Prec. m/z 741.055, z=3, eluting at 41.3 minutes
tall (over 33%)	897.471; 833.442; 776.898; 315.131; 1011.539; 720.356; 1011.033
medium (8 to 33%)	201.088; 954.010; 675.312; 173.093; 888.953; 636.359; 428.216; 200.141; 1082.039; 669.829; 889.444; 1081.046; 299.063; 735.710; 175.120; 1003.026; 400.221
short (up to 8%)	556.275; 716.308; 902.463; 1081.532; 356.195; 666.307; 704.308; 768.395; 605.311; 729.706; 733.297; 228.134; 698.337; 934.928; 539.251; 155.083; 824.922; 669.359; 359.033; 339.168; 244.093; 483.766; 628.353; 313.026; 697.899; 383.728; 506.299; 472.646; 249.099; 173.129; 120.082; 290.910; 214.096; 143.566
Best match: AENLQLLTENELHRQQER
Estimated probability: 99%
Could also be: -
Molecular formula: C92H153N31O33; Monoisotopic mass: 2220.1247 Da; Matched intensity: 77%; Bond coverage: 10 of 17; From protein: Protein HEXIM1 (HEXIM1, O94992); Organism: Homo sapiens; Measured neutral mass: 2220.143 Da
Annotation: 175.120 -> y1; 483.766 -> y7(2+); 605.311 -> y9(2+); 669.829 -> y10(2+); 720.356 -> y11(2+); 776.898 -> y12(2+); 833.442 -> y13(2+); 897.471 -> y14(2+); 954.010 -> y15(2+); 1011.033 -> y16(2+); 201.088 -> b2; 315.131 -> b3; 428.216 -> b4; 556.275 -> b5; 669.359 -> b6; 824.922 -> y13-17(2+); 888.953 -> y14-17(2+); 539.251 -> b5-17; 173.093 -> a2; 400.221 -> a4; 200.141 -> NL-28 internal; 228.134 -> NL internal; 244.093 -> EN internal; 356.195 -> NLQ internal; 1011.539 -> y16(2+)+i

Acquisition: Sample origin: Homo sapiens. Protease: trypsin. MS/MS fragmentation: HCD.